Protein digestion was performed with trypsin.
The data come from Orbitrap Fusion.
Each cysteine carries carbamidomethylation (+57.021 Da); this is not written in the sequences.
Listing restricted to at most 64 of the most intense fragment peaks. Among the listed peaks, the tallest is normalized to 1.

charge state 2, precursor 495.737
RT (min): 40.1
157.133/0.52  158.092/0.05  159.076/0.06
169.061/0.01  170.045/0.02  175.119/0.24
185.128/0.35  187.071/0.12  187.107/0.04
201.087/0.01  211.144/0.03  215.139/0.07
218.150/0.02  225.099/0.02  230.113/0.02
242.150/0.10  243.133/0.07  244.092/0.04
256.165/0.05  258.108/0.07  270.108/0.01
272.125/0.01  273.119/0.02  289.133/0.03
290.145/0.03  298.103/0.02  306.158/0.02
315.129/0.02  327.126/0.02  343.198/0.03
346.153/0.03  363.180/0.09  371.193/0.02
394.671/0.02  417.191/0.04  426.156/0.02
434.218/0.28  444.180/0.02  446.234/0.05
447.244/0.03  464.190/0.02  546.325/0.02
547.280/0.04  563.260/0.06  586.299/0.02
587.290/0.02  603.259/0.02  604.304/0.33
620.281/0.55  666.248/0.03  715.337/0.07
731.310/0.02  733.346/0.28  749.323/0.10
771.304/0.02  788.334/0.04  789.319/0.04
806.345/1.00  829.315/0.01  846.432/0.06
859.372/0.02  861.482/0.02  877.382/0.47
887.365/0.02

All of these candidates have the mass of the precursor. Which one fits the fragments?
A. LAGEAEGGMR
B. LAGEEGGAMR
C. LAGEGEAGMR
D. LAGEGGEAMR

Option: C; peptide: LAGEGEAGMR. Compare the matched b and y ions: 10 for A, 10 for B, 12 for C and 10 for D.

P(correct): 99%
Explained peaks: y8+ (806.345), y6+ (620.281), a2+ (157.133), y9+ (877.382), b2+ (185.128), y4+ (434.218), y1+ (175.119), int(GE) (187.071), b3+ (242.150), y7+ (749.323), y3+ (363.180), int(AGE) (258.108), y5+ (563.260), int(GE-CO) (159.076), y1-NH3+ (158.092), y8-NH3+ (789.319), int(GEG) (244.092), y4-NH3+ (417.191), y8-H2O+ (788.334), y3-NH3+ (346.153), a4+ (343.198), y2-NH3+ (289.133), y7-H2O+ (731.310), y8-H2O++ (394.671), y6-NH3+ (603.259), y9-H2O+ (859.372), y2+ (306.158), b4+ (371.193), int(AGEG) (315.129), int(GE-H2O) (169.061), int(EA) (201.087)
Probable co-eluting peptide: AAIEGTGVDR [z=2] - b3+ (256.165), y2+ (290.145), y4+ (446.234), y5+ (547.280), y6+ (604.304), y7+ (733.346), y8+ (846.432)